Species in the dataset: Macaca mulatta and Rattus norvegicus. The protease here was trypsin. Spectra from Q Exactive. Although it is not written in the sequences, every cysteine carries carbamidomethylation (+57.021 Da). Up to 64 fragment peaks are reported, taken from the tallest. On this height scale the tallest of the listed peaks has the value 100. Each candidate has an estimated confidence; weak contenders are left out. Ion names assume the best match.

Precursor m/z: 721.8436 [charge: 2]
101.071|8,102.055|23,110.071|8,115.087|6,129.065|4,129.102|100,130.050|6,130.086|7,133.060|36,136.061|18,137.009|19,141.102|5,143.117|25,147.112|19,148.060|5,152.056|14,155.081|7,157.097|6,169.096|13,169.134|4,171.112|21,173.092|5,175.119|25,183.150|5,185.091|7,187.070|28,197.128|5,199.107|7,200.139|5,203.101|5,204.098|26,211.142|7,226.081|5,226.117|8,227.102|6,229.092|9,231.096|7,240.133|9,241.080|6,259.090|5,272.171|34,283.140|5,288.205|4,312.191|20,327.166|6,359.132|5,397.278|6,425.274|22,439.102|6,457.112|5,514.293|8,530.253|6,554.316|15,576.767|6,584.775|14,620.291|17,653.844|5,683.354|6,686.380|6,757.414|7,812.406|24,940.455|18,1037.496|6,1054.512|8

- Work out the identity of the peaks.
  133.060 (y1), 204.098 (y2), 199.107 (b2), 312.191 (b3), 425.274 (b4), 554.316 (b5), 683.354 (b6), 812.406 (b7), 940.455 (b8), 1054.512 (b9), 187.070 (y2-NH3), 171.112 (a2), 397.278 (a4), 101.071 (Q immonium), 102.055 (E immonium)

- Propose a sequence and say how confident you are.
  1. TPIIEEEQNNAAN [secure]